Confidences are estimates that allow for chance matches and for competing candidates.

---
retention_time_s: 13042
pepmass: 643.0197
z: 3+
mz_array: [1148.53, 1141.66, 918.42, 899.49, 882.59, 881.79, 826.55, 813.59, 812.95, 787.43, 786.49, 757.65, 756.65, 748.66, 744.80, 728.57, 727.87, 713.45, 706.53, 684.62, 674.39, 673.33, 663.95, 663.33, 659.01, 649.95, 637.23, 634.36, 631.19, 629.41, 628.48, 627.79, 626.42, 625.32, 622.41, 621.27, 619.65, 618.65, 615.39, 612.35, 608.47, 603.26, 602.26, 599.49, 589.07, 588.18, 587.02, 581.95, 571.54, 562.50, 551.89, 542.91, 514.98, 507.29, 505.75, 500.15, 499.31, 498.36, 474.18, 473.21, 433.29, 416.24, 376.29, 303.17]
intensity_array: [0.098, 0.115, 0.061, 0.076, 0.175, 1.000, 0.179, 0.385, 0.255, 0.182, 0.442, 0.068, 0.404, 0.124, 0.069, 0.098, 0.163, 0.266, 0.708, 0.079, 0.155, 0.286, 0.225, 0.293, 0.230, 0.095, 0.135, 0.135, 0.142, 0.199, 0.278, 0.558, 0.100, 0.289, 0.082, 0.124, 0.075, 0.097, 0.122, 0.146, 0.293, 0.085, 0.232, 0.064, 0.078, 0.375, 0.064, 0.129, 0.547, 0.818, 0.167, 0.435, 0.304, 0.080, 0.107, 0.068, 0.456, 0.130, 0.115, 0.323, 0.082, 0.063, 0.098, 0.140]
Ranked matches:
1) [TMT6plex]-IGGVQQDTILAEGLHF | confident, 99%
Theoretical neutral mass: 1926.0414 Da | Mass error: -2.1 ppm | Intensity explained: 49% | Bonds covered: 9 of 15 | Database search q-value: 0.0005 | Source protein: Prohibitin-2 (Phb2, Q5XIH7) | Residues: 55-70 | Taxon: Rattus norvegicus | Order not fixed by the main ion series: I1-Q5, Q6-T8
Ion assignments:
881.79,b15++
562.50,b9-H2O++
627.79,b10++
571.54,b9++
786.49,y7+
756.65,b13++
473.21,y4+
514.98,b8++
663.33,b11++
673.33,y6+
812.95,b14++
602.26,y5+
787.43,y7+ M+1
727.87,b12++
674.39,y6+ M+1
303.17,y2+
637.23,precursor-H2O+++
1141.66,b9+
474.18,y4+ M+1
505.75,b8-H2O++
603.26,y5+ M+1
684.62,b5+
899.49,y8+
416.24,y3+

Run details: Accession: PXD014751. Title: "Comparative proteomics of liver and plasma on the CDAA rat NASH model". The sample originates from Rattus norvegicus. Experimental condition: strain: Han Wistar (RjHan:WI); time: 12 weeks on diet; diet: CDAA and CSAA animals mixed in one TMT plex. Proteolysis: trypsin. Setup: Orbitrap Fusion Lumos, CID. Fragment m/z values are accurate only to about 0.5.